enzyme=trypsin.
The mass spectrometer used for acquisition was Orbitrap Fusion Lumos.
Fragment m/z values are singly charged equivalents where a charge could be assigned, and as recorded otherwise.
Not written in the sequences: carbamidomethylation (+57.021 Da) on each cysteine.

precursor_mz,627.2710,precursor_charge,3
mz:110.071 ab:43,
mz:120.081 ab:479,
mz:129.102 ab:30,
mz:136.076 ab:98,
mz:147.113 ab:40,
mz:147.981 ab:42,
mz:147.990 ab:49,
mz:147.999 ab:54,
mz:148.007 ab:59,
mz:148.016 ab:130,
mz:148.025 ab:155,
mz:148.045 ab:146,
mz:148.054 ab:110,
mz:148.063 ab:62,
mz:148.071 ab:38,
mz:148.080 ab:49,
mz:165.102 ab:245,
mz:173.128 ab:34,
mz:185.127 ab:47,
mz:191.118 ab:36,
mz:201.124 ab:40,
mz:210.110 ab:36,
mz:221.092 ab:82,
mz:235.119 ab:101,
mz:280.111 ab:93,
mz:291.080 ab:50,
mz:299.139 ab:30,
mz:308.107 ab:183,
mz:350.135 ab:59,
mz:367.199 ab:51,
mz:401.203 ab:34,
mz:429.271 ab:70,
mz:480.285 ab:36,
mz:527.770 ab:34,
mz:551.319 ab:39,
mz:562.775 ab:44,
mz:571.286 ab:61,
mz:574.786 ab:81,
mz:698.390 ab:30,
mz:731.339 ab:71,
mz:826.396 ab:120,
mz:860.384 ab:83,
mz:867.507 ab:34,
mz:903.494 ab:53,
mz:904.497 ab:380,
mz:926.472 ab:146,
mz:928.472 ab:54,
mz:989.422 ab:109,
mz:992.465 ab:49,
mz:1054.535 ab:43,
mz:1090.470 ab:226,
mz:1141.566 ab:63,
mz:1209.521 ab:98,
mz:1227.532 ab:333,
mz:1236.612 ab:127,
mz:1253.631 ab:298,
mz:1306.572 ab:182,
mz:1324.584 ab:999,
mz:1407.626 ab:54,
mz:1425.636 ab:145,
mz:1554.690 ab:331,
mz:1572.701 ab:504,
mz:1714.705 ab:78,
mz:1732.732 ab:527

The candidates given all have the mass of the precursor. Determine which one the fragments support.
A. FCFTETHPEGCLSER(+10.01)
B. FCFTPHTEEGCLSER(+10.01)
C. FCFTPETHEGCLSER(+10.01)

It is B, FCFTPHTEEGCLSER(+10.01). The b and y ion matches total 9 for A, 12 for B and 10 for C.

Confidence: confident, 99%
Marked peaks:
y(1)	185.127
y(3)	401.203
y(6)	731.339
y(7)	860.384
y(8)	989.422
y(9)	1090.470
y(10)	1227.532
y(11)	1324.584
y(12)	1425.636
y(13)	1572.701
y(14)	1732.732
b(2)	308.107
y(10)-H2O	1209.521
y(11)-H2O	1306.572
y(12)-H2O	1407.626
y(13)-H2O	1554.690
a(2)	280.111
int(LS-CO)	173.128
int(LS)	201.124
int(PH)	235.119
Imm-H	110.071
Imm-F	120.081